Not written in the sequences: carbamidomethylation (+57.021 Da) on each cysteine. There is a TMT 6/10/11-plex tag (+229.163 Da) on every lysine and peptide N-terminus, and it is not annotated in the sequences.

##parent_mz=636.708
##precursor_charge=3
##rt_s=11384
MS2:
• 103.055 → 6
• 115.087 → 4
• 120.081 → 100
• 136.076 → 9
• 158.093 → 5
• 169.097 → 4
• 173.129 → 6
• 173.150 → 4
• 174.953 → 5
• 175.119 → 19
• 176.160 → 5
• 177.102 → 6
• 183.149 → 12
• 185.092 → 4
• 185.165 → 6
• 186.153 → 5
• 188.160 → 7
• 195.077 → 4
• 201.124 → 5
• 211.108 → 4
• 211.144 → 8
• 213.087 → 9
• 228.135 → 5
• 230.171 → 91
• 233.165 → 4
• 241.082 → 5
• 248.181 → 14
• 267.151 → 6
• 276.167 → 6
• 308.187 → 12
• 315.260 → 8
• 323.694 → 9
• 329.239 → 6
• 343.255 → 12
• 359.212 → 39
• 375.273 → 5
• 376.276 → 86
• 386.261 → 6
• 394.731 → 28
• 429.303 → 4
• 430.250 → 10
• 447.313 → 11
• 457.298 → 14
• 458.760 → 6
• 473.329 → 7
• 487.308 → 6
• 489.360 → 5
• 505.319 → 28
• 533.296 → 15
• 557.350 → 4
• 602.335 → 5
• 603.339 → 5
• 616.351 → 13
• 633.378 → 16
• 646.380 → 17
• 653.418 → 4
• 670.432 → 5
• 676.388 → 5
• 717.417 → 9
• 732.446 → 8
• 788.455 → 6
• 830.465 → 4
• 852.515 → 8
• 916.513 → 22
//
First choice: VGM[+15.9949]LAAAGFLVQEK [near certain, 99%]
Modifications: oxidation on M3
Intensity explained: 56%
Bond coverage: 11 of 13
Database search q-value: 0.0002
Measured neutral mass: 1907.102 Da
Residues whose order the peaks leave open: A7-G8, F9-L10
Peak assignments: 120.081 imm(F), 230.171 cleaved tag, 376.276 y1, 505.319 y2, 916.513 b8, 646.380 b4, 633.378 y3, 533.296 b3, 616.351 y3-NH3, 308.187 y3-H2O++, 717.417 b5, 732.446 y4, 852.515 b8-CH4SO, 329.239 b1, 386.261 b2, 487.308 y2-H2O, 788.455 b6, 228.135 int(VQ), 653.418 b5-CH4SO

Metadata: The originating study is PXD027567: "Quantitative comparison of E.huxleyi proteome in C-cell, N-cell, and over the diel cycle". The sample under study is from Emiliania huxleyi. Proteins were digested with trypsin. Mass spectrometer Q Exactive HF, fragmentation HCD.